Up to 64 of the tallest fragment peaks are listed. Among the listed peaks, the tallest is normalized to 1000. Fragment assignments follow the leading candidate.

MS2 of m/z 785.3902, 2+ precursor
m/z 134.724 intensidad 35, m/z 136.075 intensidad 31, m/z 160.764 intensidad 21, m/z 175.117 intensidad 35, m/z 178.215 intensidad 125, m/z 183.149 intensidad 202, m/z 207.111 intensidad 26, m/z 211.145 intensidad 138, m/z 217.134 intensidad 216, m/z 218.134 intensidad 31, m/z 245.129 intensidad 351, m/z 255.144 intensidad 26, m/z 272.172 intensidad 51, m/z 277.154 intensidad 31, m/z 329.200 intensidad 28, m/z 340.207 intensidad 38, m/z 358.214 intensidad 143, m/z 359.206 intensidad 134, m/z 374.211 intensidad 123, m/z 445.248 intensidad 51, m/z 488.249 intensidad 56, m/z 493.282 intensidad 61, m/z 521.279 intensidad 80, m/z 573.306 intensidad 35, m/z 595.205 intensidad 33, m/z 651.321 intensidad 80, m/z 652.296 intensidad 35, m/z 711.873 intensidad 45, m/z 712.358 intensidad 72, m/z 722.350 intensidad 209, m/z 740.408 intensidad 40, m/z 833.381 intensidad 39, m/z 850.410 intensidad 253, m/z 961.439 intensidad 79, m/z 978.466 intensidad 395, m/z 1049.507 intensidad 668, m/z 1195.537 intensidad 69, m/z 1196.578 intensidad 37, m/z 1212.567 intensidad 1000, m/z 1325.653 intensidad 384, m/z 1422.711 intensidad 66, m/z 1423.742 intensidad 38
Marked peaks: 175.12 [y1 +R] | 272.17 [y2 +P] | 359.21 [y3 +S] | 488.25 [y4 +E] | 651.32 [y5 +Y] | 722.35 [y6 +A] | 850.41 [y7 +Q] | 978.47 [y8 +Q] | 1049.51 [y9 +A] | 1212.57 [y10 +Y] | 1325.65 [y11 +I] | 1422.71 [y12 +P] | 245.13 [b2 +FP] | 358.21 [b3 +I] | 521.28 [b4 +Y] | 255.14 [y2-NH3] | 833.38 [y7-NH3] | 961.44 [y8-NH3] | 1195.54 [y10-NH3] | 340.21 [b3-H2O] | 217.13 [a2] | 493.28 [a4] | 183.15 [int PI-CO] | 211.15 [int PI] | 277.15 [int IY] | 374.21 [int PIY] | 445.25 [int PIYA] | 573.31 [int PIYAQ] | 136.08 [imm(Y)]
Shortlist:
1. FPIYAQQAYESPR (prob. 0.99)
Calculated monoisotopic mass: 1568.7623 Da
Mass error: +2.2 ppm
Matched intensity: 90%
Bond coverage: 12 of 12
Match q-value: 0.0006

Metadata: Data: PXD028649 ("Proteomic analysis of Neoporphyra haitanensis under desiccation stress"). The origin of the sample is Pyropia haitanensis. The study asks how the intertidal red alga Neoporphyra haitanensis responds at the protein level to desiccation and rehydration cycling. Thalli were air-dried to set relative water contents and then rehydrated. These runs compare fully hydrated thalli with thalli dried to 5% relative water content, using label-free proteomics. Sample details: material: thalli; treatment: hydrated (control). Digest: trypsin. Instrument: Orbitrap Fusion Lumos (fragmentation by HCD).